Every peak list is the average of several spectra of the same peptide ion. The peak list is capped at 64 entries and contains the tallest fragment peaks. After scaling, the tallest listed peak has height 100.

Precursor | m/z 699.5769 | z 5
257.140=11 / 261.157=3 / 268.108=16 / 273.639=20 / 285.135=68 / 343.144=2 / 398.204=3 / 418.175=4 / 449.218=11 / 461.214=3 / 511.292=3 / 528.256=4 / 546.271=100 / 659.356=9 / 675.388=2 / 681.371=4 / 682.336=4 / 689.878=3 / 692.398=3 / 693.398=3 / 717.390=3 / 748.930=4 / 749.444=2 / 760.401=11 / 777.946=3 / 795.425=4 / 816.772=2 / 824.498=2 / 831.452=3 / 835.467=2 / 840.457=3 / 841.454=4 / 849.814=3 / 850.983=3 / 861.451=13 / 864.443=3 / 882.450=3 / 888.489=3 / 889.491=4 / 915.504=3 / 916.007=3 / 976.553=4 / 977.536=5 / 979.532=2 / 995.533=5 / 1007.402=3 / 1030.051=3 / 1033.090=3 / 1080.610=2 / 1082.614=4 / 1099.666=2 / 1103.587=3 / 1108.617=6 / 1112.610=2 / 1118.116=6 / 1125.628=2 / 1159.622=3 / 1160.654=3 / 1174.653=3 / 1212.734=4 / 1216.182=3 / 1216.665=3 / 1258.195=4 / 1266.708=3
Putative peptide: FHPSVNLSILKFLGFEQTFKN[Deamidated]ALTTLPMGGGK [99%]
Molecular formula: C163H253N39O44S; Theoretical neutral mass: 3492.8479 Da; Bonds covered: 19 of 31; Organism: Escherichia coli; Stretches of unproven order: F1-H2, P3-N6, K11-F12, G14-F15, K20-L23, M28-G29, G30-K32
Annotation:
ion	m/z
a2	257.140
y3	261.157
y6^2	273.639
b2	285.135
int(PMGG)	343.144
int(PSVN)	398.204
y5	449.218
int(PSVNL)	511.292
y6	546.271
y7	659.356
b6	682.336
b12^2	692.398
b13^2	748.930
b13^2 M+1	749.444
y8	760.401
b7	795.425
b15^2	850.983
y9	861.451
b8-H2O	864.443
b8	882.450
b16^2	915.504
b16^2 M+1	916.007
b17^2	979.532
b9	995.533
b18^2	1030.051
a10	1080.610
b19^2	1103.587
b10	1108.617

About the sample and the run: The biological source of the sample is Escherichia coli. Acquired with HCD fragmentation.